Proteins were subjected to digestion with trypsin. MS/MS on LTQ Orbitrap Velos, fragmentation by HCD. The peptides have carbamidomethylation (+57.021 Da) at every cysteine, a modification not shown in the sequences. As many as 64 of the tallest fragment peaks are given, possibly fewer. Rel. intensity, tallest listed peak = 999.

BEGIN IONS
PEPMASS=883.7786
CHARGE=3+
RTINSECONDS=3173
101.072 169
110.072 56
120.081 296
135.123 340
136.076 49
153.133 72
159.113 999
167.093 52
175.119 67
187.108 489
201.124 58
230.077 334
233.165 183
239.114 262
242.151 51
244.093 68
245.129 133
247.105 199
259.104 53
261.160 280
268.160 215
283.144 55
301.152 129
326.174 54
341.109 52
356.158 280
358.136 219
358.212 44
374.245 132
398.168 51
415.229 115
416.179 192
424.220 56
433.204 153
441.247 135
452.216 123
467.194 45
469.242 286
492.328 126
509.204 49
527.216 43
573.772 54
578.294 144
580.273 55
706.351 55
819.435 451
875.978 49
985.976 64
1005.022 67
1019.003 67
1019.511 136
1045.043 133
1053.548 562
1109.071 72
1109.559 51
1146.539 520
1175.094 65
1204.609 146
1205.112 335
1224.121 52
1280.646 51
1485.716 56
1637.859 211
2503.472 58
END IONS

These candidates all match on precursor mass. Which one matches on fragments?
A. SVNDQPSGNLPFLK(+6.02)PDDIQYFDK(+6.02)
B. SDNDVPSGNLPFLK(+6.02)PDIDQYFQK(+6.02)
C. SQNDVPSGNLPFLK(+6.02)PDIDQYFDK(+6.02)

SVNDQPSGNLPFLK(+6.02)PDDIQYFDK(+6.02), candidate A.

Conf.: 0.99
Peak assignments:
101.07,Q immonium
120.08,F immonium
135.12,y1-H2O+
136.08,Y immonium
153.13,y1+
159.11,a2+
187.11,b2+
230.08,int ND
233.17,int FL-CO
242.15,int IQ
244.09,int DQ
245.13,int PF
259.10,int SGN
261.16,int FL
268.16,y2+
283.14,b3-H2O+
301.15,b3+
356.16,int PSGN
358.14,int NDQ
358.21,int LPF
398.17,b4-H2O+
415.23,y3+
416.18,b4+
469.24,int PSGNL
492.33,int PFLK(+6.02)
527.22,b5-NH3+
573.77,y9++
578.29,y4+
706.35,y5+
819.44,y6+
875.98,y14++
1005.02,y17++
1045.04,y18-NH3++
1053.55,y18++
1146.54,y9+
1175.09,y20++
1280.65,y10+
1637.86,y13+